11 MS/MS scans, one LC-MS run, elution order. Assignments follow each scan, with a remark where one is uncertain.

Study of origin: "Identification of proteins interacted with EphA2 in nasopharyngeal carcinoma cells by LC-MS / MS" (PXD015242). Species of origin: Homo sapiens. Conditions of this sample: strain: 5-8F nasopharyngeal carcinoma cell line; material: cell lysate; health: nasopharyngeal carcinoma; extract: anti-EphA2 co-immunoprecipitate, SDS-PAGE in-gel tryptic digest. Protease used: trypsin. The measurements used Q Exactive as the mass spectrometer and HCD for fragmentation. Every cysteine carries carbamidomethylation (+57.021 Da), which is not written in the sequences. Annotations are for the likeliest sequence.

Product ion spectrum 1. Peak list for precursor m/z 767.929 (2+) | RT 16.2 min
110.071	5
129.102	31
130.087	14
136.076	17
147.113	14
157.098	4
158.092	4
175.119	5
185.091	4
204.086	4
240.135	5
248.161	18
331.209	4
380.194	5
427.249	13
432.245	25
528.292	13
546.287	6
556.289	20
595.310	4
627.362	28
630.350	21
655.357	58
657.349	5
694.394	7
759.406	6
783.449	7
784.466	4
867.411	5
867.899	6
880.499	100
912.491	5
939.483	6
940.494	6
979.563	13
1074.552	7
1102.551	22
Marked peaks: imm. H at 110.071 | VG-CO internal at 129.102 | VG internal at 157.098 | y1-NH3 at 158.092 | y1 at 175.119 | y3 at 331.209 | HE[+14.0157]V internal at 380.194 | y8-NH3^2+ at 432.245 | a4 at 528.292 | b9^2+ at 546.287 | b4 at 556.289 | a5 at 627.362 | y11^2+ at 630.350 | b5 at 655.357 | y12^2+ at 694.394 | y7 at 783.449 | y8 at 880.499 | y9 at 979.563
Match: FKHE[+14.0157]VPPNQIVGR
Match probability: 0.85
Runners-up: another sequence or form (0.15)
Matched intensity: 69%; Bond coverage: 8 of 12; Protein's organism: Homo sapiens; Measured neutral mass: 1533.843 Da

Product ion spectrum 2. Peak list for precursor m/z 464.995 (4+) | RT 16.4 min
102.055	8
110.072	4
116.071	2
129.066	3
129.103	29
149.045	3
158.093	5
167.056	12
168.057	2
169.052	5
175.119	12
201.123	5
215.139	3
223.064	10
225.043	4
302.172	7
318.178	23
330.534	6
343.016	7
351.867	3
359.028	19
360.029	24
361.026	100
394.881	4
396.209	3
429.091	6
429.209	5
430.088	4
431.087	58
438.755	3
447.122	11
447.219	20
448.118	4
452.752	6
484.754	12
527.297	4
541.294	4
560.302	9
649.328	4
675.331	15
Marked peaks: imm. E at 102.055 | imm. H at 110.072 | y1-NH3 at 158.093 | y1 at 175.119 | y2 at 318.178 | b10^3+ at 394.881 | y3-H2O at 429.209 | y3 at 447.219 | b8^2+ at 484.754 | b9^2+ at 541.294 | y4 at 560.302 | b11^2+ at 649.328 | y5 at 675.331
Match: LKNKHEAM[+15.9949]ITDLEE[+14.0157]R
Match probability: 0.85
Runners-up: LKNKHEAM[+15.9949]ITDLE[+14.0157]ER (0.05)
Matched intensity: 27%; Bond coverage: 7 of 14; Protein's organism: Homo sapiens; Measured neutral mass: 1855.951 Da

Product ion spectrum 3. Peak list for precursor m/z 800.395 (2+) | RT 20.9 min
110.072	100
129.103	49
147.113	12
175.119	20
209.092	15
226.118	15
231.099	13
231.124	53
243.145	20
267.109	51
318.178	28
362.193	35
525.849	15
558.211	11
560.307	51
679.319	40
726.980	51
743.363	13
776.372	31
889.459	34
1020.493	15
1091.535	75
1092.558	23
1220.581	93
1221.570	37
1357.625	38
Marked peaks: imm. H at 110.072 | y1 at 175.119 | b2-NH3 at 226.118 | b2 at 243.145 | HE internal at 267.109 | y2 at 318.178 | b3-H2O at 362.193 | y4 at 560.307 | y11^2+ at 679.319 | y12^2+ at 743.363 | y6 at 776.372 | y7 at 889.459 | y8 at 1020.493 | y9 at 1091.535 | y10 at 1220.581 | y11 at 1357.625
Match: NKHEAMITDLEE[+14.0157]R
Match probability: 0.80
Runners-up: NKHEAMITDLE[+14.0157]ER (0.10)
Protein's organism: Homo sapiens; Measured neutral mass: 1598.775 Da

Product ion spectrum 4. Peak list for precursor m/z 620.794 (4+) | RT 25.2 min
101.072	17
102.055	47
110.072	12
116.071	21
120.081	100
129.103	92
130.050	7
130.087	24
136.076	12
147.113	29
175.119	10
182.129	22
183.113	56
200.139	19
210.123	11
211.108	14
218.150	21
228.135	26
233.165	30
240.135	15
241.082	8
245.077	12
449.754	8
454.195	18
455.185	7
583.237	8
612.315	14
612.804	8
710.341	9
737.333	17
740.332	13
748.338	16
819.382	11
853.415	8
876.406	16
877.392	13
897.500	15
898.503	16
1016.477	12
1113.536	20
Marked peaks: a1 at 101.072 | imm. E at 102.055 | imm. F at 120.081 | y1-H2O at 129.103 | y1-NH3 at 130.087 | y1 at 147.113 | a2 at 200.139 | b2-H2O at 210.123 | b2-NH3 at 211.108 | y2 at 218.150 | b2 at 228.135 | ED internal at 245.077 | b4-H2O at 454.195 | b4-NH3 at 455.185 | b5-H2O at 583.237 | b12-NH3^2+ at 737.333 | y6 at 748.338 | y13^2+ at 819.382 | y14^2+ at 876.406 | y7 at 877.392
Match: QVEDEKNSFREQLEE[+14.0157]EEEAK
Match probability: 0.10
Runners-up: QVEDEKNSFREQLEEEEE[+14.0157]AK (0.10); QVEDEKNSFREQLEEE[+14.0157]EEAK (0.10); QVEDEKNSFREQLEEEE[+14.0157]EAK (0.10); another sequence or form (0.60)
Measured neutral mass: 2479.147 Da

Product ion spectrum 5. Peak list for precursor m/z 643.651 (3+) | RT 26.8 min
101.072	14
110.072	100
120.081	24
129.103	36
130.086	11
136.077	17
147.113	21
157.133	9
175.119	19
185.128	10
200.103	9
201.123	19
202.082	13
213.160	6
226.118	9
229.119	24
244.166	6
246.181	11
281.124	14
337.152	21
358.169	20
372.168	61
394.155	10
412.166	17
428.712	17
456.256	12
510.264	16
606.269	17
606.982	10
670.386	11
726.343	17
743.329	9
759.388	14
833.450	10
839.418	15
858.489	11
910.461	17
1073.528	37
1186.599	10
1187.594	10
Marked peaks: imm. H at 110.072 | imm. Y at 136.077 | AI-CO internal at 157.133 | y1 at 175.119 | AI internal at 185.128 | b2 at 281.124 | b6^2+ at 372.168 | b3-H2O at 394.155 | b3 at 412.166 | b7^2+ at 428.712 | y4 at 510.264 | b5 at 606.269 | y6 at 726.343 | b6 at 743.329 | y13^2+ at 759.388 | y7 at 839.418 | y8 at 910.461 | y9 at 1073.528 | y10 at 1186.599 | y10 13C at 1187.594
Match: HE[+14.0157]MPPHIYAITDTAYR
Match probability: 0.90
Matched intensity: 59%; Bond coverage: 10 of 15; Protein's organism: Homo sapiens; Measured neutral mass: 1927.931 Da

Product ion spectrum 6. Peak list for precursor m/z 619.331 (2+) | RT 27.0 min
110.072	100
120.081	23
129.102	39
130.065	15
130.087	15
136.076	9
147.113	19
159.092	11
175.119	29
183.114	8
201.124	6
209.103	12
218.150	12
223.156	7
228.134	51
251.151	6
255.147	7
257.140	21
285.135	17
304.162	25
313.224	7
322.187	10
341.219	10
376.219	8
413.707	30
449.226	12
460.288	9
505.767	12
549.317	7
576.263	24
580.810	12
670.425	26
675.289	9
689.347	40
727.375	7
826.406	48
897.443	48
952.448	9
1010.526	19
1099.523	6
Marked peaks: imm. H at 110.072 | y1 at 175.119 | AH internal at 209.103 | HL-CO internal at 223.156 | b3 at 228.134 | HL internal at 251.151 | y2 at 304.162 | a4 at 313.224 | LAH internal at 322.187 | b4 at 341.219 | y6^2+ at 413.707 | y7^2+ at 449.226 | y8^2+ at 505.767 | b6 at 549.317 | y4 at 576.263 | y5 at 689.347 | y6 at 826.406 | y7 at 897.443 | y8 at 1010.526
Match: AGVLAHLE[+14.0157]EER
Match probability: 0.45
Runners-up: AGVLAHLEE[+14.0157]ER (0.45); another sequence or form (0.10)
Measured neutral mass: 1236.647 Da

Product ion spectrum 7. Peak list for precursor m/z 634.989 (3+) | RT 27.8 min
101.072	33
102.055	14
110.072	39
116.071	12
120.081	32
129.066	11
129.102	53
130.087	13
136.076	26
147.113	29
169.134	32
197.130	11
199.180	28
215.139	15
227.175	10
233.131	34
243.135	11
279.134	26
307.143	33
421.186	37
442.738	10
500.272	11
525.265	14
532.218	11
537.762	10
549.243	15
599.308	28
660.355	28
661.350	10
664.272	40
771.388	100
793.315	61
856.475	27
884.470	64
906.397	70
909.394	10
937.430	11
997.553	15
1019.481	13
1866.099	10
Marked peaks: imm. Q at 101.072 | imm. E at 102.055 | y1-H2O at 129.102 | y1-NH3 at 130.087 | y1 at 147.113 | II-CO internal at 199.180 | LE-CO internal at 215.139 | II internal at 227.175 | LE internal at 243.135 | y2 at 307.143 | y3 at 421.186 | b7^2+ at 442.738 | b4 at 500.272 | y4-NH3 at 532.218 | y4 at 549.243 | y5 at 664.272 | b6 at 771.388 | y6 at 793.315 | a7 at 856.475 | b7 at 884.470 | y7 at 906.397 | b8 at 997.553 | y8 at 1019.481
Match: KLEEE[+14.0157]QIILEDQNCK
Match probability: 0.75
Runners-up: KLEE[+14.0157]EQIILEDQNCK (0.05); KLE[+14.0157]EEQIILEDQNCK (0.05)
Protein's organism: Homo sapiens; Measured neutral mass: 1901.945 Da

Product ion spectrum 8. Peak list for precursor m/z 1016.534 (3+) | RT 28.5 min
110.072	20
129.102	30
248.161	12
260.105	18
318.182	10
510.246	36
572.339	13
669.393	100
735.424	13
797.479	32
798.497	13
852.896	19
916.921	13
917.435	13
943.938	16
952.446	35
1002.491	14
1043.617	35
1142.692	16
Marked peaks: imm. H at 110.072 | y1-H2O at 129.102 | y2 at 248.161 | b2 at 260.105 | AVF internal at 318.182 | b4 at 510.246 | y6 at 572.339 | y7 at 669.393 | y14^2+ at 735.424 | y8 at 797.479 | b15^2+ at 852.896 | b16^2+ at 916.921 | b17-NH3^2+ at 943.938 | b17^2+ at 952.446 | y10 at 1043.617 | y11 at 1142.692
Match: CVIHPLHSSLSSEEQQAVFVKPPAGVTK as its M+2 isotope
Match probability: 0.90
Matched intensity: 91%; Bond coverage: 11 of 27; Protein's organism: Homo sapiens; Measured neutral mass: 3046.580 Da (M+2 peak)

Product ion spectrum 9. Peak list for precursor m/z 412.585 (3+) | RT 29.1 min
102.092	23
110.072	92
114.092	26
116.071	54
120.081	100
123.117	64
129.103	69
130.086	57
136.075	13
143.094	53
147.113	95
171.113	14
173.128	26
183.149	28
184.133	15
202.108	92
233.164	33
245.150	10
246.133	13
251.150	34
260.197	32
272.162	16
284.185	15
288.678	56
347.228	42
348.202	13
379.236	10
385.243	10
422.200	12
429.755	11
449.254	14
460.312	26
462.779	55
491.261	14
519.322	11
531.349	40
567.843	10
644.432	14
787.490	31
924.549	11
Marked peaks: imm. H at 110.072 | y1-H2O at 129.103 | y1-NH3 at 130.086 | y1 at 147.113 | a2 at 171.113 | LH internal at 251.150 | y2 at 260.197 | ALS internal at 272.162 | y3 at 347.228 | PLH internal at 348.202 | y7-H2O^2+ at 385.243 | b4 at 449.254 | y4 at 460.312 | y8^2+ at 462.779 | PLHE[+14.0157] internal at 491.261 | y9^2+ at 519.322 | y5 at 531.349 | y10^2+ at 567.843 | y6 at 644.432 | y7 at 787.490 | y8 at 924.549
Match: TPLHE[+14.0157]IALSIK
Match probability: 0.90
Matched intensity: 52%; Bond coverage: 10 of 10; Protein's organism: Homo sapiens; Measured neutral mass: 1234.733 Da

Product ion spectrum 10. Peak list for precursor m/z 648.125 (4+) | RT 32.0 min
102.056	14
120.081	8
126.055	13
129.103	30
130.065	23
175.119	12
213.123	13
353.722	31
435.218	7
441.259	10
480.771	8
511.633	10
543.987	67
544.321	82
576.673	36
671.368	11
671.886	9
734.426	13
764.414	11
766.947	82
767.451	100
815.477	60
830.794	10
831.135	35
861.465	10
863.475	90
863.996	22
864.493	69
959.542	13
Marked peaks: imm. E at 102.056 | a2 at 129.103 | y1 at 175.119 | b4 at 441.259 | b9^2+ at 480.771 | y13^3+ at 511.633 | y14^3+ at 543.987 | y14^3+ 13C at 544.321 | b7 at 734.426 | y13^2+ at 766.947 | y13^2+ 13C at 767.451 | y14^2+ at 815.477 | y22^3+ at 830.794 | b8 at 863.475 | y15^2+ at 863.996
Match: VGQRPPVEPPPE[+14.0157]PTLLALQRPQR
Match probability: 0.25
Runners-up: VGQRPPVEPPPEPTLLALQR[+14.0157]PQR (0.05); another sequence or form (0.70)
Measured neutral mass: 2588.471 Da

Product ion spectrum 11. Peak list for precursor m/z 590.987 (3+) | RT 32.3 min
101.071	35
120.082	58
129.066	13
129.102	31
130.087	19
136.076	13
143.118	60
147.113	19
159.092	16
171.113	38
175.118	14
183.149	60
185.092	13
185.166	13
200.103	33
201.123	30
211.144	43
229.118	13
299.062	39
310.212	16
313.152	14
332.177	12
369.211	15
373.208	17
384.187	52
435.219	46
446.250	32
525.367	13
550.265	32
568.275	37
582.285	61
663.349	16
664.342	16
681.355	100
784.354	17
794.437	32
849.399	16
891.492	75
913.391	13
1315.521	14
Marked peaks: imm. Q at 101.071 | imm. F at 120.082 | y1-H2O at 129.102 | y1-NH3 at 130.087 | y1 at 147.113 | PL-CO internal at 183.149 | b2 at 185.092 | QA internal at 200.103 | SL internal at 201.123 | PL internal at 211.144 | PLV internal at 310.212 | b3 at 313.152 | y6-H2O^2+ at 332.177 | APSL internal at 369.211 | b4 at 384.187 | y4 at 435.219 | y8^2+ at 446.250 | b6-H2O at 550.265 | b6 at 568.275 | y5 at 582.285 | b7-H2O at 663.349 | b7 at 681.355 | y7 at 794.437 | y8 at 891.492
Match: PSQAPSLAQPLVFSNSK
Match probability: 0.99
Matched intensity: 73%; Bond coverage: 10 of 16; Protein's organism: Homo sapiens; Measured neutral mass: 1769.939 Da